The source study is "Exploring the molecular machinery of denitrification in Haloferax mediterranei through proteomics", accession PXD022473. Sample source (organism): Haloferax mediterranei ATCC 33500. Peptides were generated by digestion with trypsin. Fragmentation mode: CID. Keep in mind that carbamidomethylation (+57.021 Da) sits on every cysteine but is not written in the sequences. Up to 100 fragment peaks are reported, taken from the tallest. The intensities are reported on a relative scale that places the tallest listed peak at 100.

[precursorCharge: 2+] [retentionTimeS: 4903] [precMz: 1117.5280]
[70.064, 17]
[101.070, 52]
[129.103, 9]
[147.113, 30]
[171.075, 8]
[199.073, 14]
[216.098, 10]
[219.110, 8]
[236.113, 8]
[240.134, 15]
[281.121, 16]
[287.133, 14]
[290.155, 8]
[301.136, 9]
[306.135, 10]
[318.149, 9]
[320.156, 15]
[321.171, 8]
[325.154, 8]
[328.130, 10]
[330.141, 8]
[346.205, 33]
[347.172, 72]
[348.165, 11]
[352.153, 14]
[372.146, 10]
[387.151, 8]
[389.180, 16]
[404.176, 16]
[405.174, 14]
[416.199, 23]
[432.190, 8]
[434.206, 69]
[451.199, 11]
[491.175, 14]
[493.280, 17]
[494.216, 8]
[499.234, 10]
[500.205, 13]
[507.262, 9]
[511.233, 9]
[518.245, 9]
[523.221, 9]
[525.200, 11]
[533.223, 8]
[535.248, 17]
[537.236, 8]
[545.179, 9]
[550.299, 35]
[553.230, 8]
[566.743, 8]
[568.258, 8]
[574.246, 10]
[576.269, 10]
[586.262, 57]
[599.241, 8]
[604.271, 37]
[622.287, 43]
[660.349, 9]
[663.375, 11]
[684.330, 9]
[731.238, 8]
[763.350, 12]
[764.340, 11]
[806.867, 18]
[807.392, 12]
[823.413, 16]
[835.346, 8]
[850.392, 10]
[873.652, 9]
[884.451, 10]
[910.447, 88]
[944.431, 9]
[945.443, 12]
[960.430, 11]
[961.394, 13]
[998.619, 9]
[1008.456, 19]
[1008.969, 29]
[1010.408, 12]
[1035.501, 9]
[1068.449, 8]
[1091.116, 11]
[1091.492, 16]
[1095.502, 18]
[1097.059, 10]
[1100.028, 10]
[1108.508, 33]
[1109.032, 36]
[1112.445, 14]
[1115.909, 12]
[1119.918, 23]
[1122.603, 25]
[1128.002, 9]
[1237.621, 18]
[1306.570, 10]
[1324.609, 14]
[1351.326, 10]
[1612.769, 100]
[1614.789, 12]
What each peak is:
  147.113 y1+
  346.205 y3+
  493.280 y4+
  550.299 y5+
  663.375 y6+
  823.413 y7+
  910.447 y8+
  1122.603 y10+
  1237.621 y11+
  1612.769 y14+
  850.392 y15++
  944.431 y17++
  1008.456 y18++
  219.110 b2+
  347.172 b3+
  434.206 b4+
  535.248 b5+
  622.287 b6+
  1112.445 b10+
  1324.609 b12+
  129.103 y1-H2O+
  330.141 b3-NH3+
  416.199 b4-H2O+
  604.271 b6-H2O+
  1306.570 b12-H2O+
  1108.508 p-H2O++
  1109.032 p-NH3++
  216.098 int. QS
  287.133 int. AQS
  404.176 int. QSTS
  491.175 int. PDYD
  70.064 imm. P
  101.070 imm. Q
Proposed peptides: {"FAQSTSPDYDLVSCIGFAQK": 0.99}
Error: +2.4 ppm
Share of listed intensity explained: 54%
Backbone bonds with an ion: 14 of 19
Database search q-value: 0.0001
Source protein: ABC transporter (HFX_1477, I3R4M5)
Residues: 109-128
Order taken from the database: F1-A2, P7-Y9, L11-V12, A18-Q19